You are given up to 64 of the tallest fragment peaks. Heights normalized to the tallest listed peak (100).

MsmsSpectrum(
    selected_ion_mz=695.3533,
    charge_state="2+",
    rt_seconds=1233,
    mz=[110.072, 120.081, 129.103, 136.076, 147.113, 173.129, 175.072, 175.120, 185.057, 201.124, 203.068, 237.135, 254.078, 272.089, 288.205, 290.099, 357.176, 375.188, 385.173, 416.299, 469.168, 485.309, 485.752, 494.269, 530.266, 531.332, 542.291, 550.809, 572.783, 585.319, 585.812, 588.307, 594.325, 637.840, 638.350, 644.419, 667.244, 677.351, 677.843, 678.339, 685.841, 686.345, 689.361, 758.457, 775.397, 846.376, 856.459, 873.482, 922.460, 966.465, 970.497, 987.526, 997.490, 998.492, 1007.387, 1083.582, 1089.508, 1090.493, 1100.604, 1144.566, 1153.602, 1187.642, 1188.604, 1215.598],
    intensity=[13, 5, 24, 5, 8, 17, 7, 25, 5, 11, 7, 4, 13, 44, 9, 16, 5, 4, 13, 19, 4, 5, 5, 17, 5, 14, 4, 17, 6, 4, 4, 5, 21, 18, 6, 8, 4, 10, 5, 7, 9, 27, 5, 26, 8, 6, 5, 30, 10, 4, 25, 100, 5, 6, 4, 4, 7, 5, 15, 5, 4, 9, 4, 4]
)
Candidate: DSSINDNIDKLR, 0.99
Chemical formula: C56H96N18O23 | Bonds covered: 11 of 11 | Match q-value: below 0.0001 | Source protein: UvrABC system protein B (uvrB, Q72BN0) | Location: 113-124 | Protein's organism: Nitratidesulfovibrio vulgaris | Measured neutral mass: 1388.692 Da | Residues whose order the peaks leave open: none
Fragment assignments: 175.120 is y1; 288.205 is y2; 416.299 is y3; 531.332 is y4; 644.419 is y5; 758.457 is y6; 873.482 is y7; 987.526 is y8; 494.269 is y8²⁺; 1100.604 is y9; 550.809 is y9²⁺; 1187.642 is y10; 594.325 is y10²⁺; 637.840 is y11²⁺; 203.068 is b2; 290.099 is b3; 1215.598 is b11; 856.459 is y7-NH3; 970.497 is y8-NH3; 485.752 is y8-NH3²⁺; 1083.582 is y9-NH3; 542.291 is y9-NH3²⁺; 585.319 is y10-H2O²⁺; 585.812 is y10-NH3²⁺; 185.057 is b2-H2O; 272.089 is b3-H2O; 385.173 is b4-H2O; 175.072 is a2; 686.345 is parent-H2O²⁺; 173.129 is internal-SI-CO; 201.124 is internal-SI

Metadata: The study covers Nitratidesulfovibrio vulgaris str. Hildenborough and Methanococcus maripaludis S2. The sample: material: whole cells; medium: CCMA medium, anaerobic, 37 °C; time: stationary phase. Proteins were digested with trypsin. Which instrument and fragmentation? Orbitrap Exploris 480 and HCD.